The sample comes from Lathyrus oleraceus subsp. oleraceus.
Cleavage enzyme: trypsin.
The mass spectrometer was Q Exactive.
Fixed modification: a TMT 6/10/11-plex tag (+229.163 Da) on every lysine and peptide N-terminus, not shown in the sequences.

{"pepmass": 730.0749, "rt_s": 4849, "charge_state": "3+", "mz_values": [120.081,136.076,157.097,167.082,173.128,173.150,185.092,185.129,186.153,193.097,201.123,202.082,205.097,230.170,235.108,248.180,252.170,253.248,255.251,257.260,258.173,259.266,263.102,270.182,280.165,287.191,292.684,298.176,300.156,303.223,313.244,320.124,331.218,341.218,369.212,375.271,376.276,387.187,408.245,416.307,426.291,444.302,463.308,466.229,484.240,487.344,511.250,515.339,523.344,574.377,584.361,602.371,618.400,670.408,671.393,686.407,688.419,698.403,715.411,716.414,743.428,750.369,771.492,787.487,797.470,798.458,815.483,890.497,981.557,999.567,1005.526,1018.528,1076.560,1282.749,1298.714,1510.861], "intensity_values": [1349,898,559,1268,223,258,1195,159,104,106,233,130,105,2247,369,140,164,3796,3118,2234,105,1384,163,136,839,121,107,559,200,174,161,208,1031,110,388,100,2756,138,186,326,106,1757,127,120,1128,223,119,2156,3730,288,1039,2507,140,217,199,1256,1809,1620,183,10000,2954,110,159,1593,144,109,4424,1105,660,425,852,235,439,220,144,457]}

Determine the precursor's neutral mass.
2187.203 Da; that is (m/z − 1.00728) times 3.

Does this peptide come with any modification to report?
No reportable modification.

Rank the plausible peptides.
TLASNVPSLADFGYFK
Match confidence: 99%

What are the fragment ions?
* 120.081 = Imm-F
* 136.076 = Imm-Y
* 157.097 = int(PS-CO)
* 167.082 = int(PS-H2O)
* 173.128 = int(SL-CO)
* 185.092 = int(PS)
* 185.129 = int(LA)
* 201.123 = int(SL)
* 202.082 = int(SN)
* 205.097 = int(FG)
* 230.170 = intact tag
* 235.108 = int(DF-CO)
* 263.102 = int(DF)
* 280.165 = int(PSL-H2O)
* 298.176 = int(PSL)
* 300.156 = int(LAD)
* 303.223 = a1
* 320.124 = int(DFG)
* 331.218 = b1
* 369.212 = int(PSLA)
* 376.276 = y1
* 387.187 = int(SLAD)
* 416.307 = a2
* 426.291 = b2-H2O
* 444.302 = b2
* 484.240 = int(PSLAD)
* 487.344 = a3
* 515.339 = b3
* 523.344 = y2
* 574.377 = a4
* 584.361 = b4-H2O
* 602.371 = b4
* 686.407 = y3
* 688.419 = a5
* 698.403 = b5-H2O
* 716.414 = b5
* 743.428 = y4
* 787.487 = a6
* 797.470 = b6-H2O
* 798.458 = b6-NH3
* 815.483 = b6
* 890.497 = y5
* 981.557 = b8-H2O
* 999.567 = b8
* 1005.526 = y6
* 1076.560 = y7
* 1298.714 = b11

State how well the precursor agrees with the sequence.
By calculation the m/z is 730.0733, which means an error of +2.2 ppm.

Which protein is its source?
Plant/T31B5-30 protein (KIW84_023854, A0A9D5BCE7, Pisum sativum), residues 160 to 175.